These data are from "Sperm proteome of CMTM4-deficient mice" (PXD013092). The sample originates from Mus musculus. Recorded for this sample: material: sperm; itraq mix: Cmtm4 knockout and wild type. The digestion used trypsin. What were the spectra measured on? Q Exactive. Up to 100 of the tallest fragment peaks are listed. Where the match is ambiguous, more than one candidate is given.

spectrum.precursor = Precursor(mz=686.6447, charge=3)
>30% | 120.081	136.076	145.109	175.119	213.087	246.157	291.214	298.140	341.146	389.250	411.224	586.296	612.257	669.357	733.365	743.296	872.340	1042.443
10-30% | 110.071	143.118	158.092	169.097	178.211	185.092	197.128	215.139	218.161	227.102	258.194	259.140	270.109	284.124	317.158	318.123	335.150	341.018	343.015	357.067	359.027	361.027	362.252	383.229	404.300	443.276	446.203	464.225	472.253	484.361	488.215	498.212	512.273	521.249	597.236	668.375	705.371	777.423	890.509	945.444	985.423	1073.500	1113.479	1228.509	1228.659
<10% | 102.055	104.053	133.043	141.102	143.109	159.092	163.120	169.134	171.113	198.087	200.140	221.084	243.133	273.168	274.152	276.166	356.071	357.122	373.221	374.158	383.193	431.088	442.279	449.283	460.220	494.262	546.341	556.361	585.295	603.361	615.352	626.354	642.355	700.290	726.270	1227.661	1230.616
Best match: (itraq4)-TPENFPDAGLEMNYC(cam)R
Chance of being right: 0.99
Mods: an iTRAQ 4-plex tag on the N-terminus and carbamidomethylation on C15
Molecular formula: C85[13C]3H132N23[15N]O29S2
Monoisotopic mass: 2056.9104 Da
Matched intensity: 48%
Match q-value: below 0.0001
Organism: Mus musculus
Order not fixed by the main ion series: P2-E3
What each peak is: [(175.12, "y1"), (586.30, "b4"), (733.37, "b5"), (120.08, "immonium F"), (872.34, "y6"), (743.30, "y5"), (341.15, "PEN internal"), (145.11, "whole tag"), (136.08, "immonium Y"), (246.16, "b1"), (1042.44, "y8"), (612.26, "y4"), (472.25, "b3"), (705.37, "a5"), (1113.48, "y9"), (1073.50, "b9"), (318.12, "y2-NH3"), (945.44, "b7"), (498.21, "y3"), (218.16, "a1"), (1228.51, "y10"), (488.22, "PENF internal"), (158.09, "y1-NH3"), (284.12, "PDA internal"), (335.15, "y2"), (985.42, "y7"), (726.27, "y5-NH3"), (102.06, "immonium E"), (104.05, "immonium M"), (133.04, "immonium C(cam)"), (700.29, "PENFPD internal")]